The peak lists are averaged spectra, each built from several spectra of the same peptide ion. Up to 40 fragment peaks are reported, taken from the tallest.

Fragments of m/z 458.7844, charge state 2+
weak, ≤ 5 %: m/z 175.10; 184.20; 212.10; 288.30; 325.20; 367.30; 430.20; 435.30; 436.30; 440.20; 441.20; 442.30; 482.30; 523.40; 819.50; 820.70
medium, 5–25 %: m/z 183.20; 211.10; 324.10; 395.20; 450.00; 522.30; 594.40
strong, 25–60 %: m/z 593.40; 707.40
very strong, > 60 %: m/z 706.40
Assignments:
ion	m/z
y_1	175.10
a_2	183.20
b_2	211.10
b_3	324.10
b_4	395.20
y_3	435.30
y_3 isotope	436.30
precursor-H2O(2+)	450.00
b_5	482.30
y_4	522.30
y_4 isotope	523.40
y_5	593.40
y_5 isotope	594.40
y_6	706.40
y_6 isotope	707.40
y_7	819.50
Match: PILASFLR
Assignment confidence: 0.99
Close rivals: none
Molecular formula: C44H73N11O10
Theoretical neutral mass: 915.5542 Da
Intensity explained: 93%
Stretches of unproven order: F6-L7

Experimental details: This one is from Rattus norvegicus. The method of fragmentation was CID. Low-resolution MS/MS; allow 0.5 m/z on fragment masses.